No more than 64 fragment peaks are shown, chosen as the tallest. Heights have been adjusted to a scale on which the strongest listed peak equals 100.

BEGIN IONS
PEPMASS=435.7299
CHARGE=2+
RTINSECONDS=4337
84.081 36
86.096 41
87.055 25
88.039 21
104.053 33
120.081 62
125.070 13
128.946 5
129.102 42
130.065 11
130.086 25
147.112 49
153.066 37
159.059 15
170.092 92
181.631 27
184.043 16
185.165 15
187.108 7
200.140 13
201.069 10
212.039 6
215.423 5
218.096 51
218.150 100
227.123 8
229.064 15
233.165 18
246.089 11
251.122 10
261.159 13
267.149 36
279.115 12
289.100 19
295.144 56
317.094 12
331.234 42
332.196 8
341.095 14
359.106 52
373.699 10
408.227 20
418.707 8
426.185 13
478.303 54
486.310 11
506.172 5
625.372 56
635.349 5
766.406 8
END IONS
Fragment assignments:
mz,ion
218.150,y2
120.081,imm F
625.372,y5
295.144,int(FF)
478.303,y4
218.096,a2
147.112,y1
331.234,y3
129.102,y1-H2O
86.096,imm L/I
84.081,imm K-NH3
267.149,int(FF-CO)
104.053,imm M
130.086,y1-NH3
87.055,a1
408.227,int(FFI)
233.165,int(FI-CO)
229.064,b2-NH3
261.159,int(FI)
426.185,int(MFF)
200.140,y2-H2O
279.115,int(MF)
246.089,b2
251.122,int(MF-CO)
332.196,int(FIA)
Sequences that fit:
1. NMFFIAK: confident
Mods: none | Monoisotopic mass: 869.4469 Da | Precursor error: -1.9 ppm | Cleavages seen: 5 of 6 | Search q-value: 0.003 | Termini: one end was not made by the enzyme

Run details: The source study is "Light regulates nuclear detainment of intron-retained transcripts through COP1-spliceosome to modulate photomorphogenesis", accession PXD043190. Sample origin: Arabidopsis thaliana. Conditions of this sample: genotype: DCS1 overexpression (YFP tag); treatment: immunoprecipitation bait DCS1 (YFP tag). Proteins were subjected to digestion with trypsin. Instrument: Orbitrap Fusion, HCD.